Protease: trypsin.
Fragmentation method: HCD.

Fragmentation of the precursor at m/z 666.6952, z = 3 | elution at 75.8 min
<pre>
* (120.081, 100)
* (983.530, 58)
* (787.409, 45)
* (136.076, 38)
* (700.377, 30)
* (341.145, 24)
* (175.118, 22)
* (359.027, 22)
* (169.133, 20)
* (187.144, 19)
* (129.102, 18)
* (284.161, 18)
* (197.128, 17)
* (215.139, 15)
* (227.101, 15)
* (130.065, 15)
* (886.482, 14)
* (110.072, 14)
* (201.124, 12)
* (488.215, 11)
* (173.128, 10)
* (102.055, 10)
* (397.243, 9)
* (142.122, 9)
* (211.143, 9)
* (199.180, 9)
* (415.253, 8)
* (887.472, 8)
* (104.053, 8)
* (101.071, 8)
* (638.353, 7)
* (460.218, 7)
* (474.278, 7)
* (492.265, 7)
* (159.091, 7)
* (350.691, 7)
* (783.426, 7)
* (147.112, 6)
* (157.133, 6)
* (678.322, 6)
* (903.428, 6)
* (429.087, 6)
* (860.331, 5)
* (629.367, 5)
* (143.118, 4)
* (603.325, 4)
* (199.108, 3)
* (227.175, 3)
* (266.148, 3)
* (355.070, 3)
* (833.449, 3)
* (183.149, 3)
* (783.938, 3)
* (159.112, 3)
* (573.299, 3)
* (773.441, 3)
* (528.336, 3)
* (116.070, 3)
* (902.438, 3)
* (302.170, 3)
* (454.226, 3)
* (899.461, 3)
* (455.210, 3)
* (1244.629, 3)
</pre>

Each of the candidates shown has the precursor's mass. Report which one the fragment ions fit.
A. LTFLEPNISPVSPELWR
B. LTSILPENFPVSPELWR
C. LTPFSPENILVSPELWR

B = LTSILPENFPVSPELWR. Match counts for b and y ions: 11 for A, 14 for B and 9 for C.

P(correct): 0.99
Peaks accounted for: 175.12 -> y1+ | 474.28 -> y3+ | 603.33 -> y4+ | 700.38 -> y5+ | 350.69 -> y5++ | 787.41 -> y6+ | 886.48 -> y7+ | 983.53 -> y8+ | 492.27 -> y8++ | 1244.63 -> y10+ | 215.14 -> b2+ | 302.17 -> b3+ | 415.25 -> b4+ | 528.34 -> b5+ | 197.13 -> b2-H2O+ | 284.16 -> b3-H2O+ | 397.24 -> b4-H2O+ | 187.14 -> a2+ | 173.13 -> internal SI-CO | 183.15 -> internal LP-CO | 199.11 -> internal PE-CO | 199.18 -> internal IL-CO | 201.12 -> internal SI | 211.14 -> internal LP | 227.10 -> internal PE | 227.18 -> internal IL | 341.15 -> internal PEN | 454.23 -> internal LPEN | 488.22 -> internal PENF | 102.06 -> immonium E | 120.08 -> immonium F | 159.09 -> immonium W